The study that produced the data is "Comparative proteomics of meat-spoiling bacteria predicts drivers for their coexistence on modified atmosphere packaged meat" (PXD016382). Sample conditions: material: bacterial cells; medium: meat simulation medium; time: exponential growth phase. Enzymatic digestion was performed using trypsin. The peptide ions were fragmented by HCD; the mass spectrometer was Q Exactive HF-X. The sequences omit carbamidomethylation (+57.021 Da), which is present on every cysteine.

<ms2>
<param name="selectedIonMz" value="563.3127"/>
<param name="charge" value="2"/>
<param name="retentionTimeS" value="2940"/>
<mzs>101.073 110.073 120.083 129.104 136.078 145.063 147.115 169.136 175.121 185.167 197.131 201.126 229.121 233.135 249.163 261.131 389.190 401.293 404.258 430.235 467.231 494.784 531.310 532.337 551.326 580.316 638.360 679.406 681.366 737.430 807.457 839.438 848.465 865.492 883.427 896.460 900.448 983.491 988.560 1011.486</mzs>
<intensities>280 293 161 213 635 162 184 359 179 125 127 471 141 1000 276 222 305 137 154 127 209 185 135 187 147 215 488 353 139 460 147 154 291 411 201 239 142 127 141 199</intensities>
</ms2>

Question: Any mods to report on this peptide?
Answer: Yes (oxidation on M1).

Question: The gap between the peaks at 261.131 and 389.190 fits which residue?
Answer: Gap: 128.059 | Match: glutamine (Q) | Residue mass: 128.059

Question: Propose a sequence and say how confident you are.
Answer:
1. M(ox)LQVSFGSLK | 99%

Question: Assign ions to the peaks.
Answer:
ion	m/z
immonium Q	101.073
immonium F	120.083
y1-H2O	129.104
y1	147.115
b2-CH4SO	197.131
a2	233.135
b2	261.131
b3	389.190
y4	404.258
prec-CH4SO^2	531.310
y5	551.326
y6	638.360
y7	737.430
y8-NH3	848.465
y8	865.492
Likely co-fragmented peptide: SGSGCFMLIR, 2+, precursor 564.28. Ions: b2 145.063, y1 175.121, y3 401.293, y4 532.337, y5 679.406, y6 839.438, y7 896.460, y8 983.491